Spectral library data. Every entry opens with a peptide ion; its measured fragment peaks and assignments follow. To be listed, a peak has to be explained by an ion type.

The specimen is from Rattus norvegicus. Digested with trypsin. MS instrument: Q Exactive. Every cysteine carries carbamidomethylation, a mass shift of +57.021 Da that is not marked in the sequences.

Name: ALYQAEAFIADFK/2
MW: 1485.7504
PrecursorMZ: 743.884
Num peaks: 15
120.08 195 immonium F
129.10 154 y1-18
130.09 39 y1-17
136.08 999 immonium Y
147.11 92 y1
157.13 304 a2
185.13 204 b2
292.13 267 internal-YQ
294.18 218 y2
409.21 50 y3
480.24 222 y4
740.40 81 y6
811.42 92 y7
940.46 61 y8
1011.51 336 y9
Probability: 99%

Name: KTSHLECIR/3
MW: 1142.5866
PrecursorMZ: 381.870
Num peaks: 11
84.08 999 immonium K-17
86.10 306 immonium L/I
110.07 285 immonium H
175.12 116 y1
376.20 39 parent-17^3
414.21 260 y6^2
448.23 132 y3
457.73 65 y7^2
508.26 123 y8^2
577.28 228 y4
690.36 272 y5
Probability: 99%